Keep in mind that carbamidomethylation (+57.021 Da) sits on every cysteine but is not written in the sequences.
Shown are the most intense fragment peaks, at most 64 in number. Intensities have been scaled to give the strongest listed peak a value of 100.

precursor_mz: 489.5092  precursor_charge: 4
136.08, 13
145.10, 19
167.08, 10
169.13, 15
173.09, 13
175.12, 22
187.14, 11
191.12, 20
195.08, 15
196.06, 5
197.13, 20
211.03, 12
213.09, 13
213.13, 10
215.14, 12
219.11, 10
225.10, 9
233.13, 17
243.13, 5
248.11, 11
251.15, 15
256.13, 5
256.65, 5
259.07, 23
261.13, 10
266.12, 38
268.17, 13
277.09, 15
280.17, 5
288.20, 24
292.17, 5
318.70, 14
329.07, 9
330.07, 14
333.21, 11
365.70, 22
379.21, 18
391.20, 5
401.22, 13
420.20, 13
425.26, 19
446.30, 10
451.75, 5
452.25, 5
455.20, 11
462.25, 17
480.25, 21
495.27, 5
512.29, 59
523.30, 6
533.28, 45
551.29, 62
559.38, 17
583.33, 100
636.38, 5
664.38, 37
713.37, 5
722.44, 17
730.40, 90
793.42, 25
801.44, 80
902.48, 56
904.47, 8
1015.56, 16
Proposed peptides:
- GAHLTALEM(ox)LTAFASHIR (0.99)
Mods: oxidation on M9
Chemical formula: C86H139N25O25S
Theoretical neutral mass: 1954.0095 Da
Mass error: -0.9 ppm
Intensity explained: 80%
Backbone bonds with an ion: 14 of 17
Protein match: Large ribosomal subunit protein mL53 (MRPL53, Q96EL3)
Residues the ladder does not order: G1-H3, M9-L10
Marked peaks: TA-CO internal at 145.10 | TA internal at 173.09 | y1 at 175.12 | LT-CO internal at 187.14 | AF-CO internal at 191.12 | LT-H2O internal at 197.13 | y3++ at 213.13 | LT internal at 215.14 | AF internal at 219.11 | SH internal at 225.10 | M(ox)L-CO internal at 233.13 | LE internal at 243.13 | b3-H2O at 248.11 | HL internal at 251.15 | y4++ at 256.65 | EM(ox)-H2O internal at 259.07 | M(ox)L internal at 261.13 | b3 at 266.12 | EM(ox) internal at 277.09 | y2 at 288.20 | y5++ at 292.17 | y6++ at 365.70 | b4 at 379.21 | TAFA internal at 391.20 | y7++ at 401.22 | y3 at 425.26 | y8++ at 451.75 | y8++ 13C at 452.25 | b5-H2O at 462.25 | b5 at 480.25 | y4-NH3 at 495.27 | y4 at 512.29 | a6 at 523.30 | b6-H2O at 533.28 | b6 at 551.29 | y5 at 583.33 | a7 at 636.38 | b7 at 664.38 | y6-NH3 at 713.37 | y6 at 730.40 | b8 at 793.42 | y7 at 801.44 | y8 at 902.48

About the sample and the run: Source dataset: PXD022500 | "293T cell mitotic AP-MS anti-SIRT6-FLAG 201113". Source organism: Homo sapiens. Sample details: strain: HEK293T; material: cells; treatment: paclitaxel (mitotic arrest); time: mitosis; medium: DMEM with 10% fetal bovine serum; extract: anti-FLAG immunoprecipitation, in-gel digest. Cleaved with trypsin. MS2 spectra: HCD, acquired on Q Exactive HF.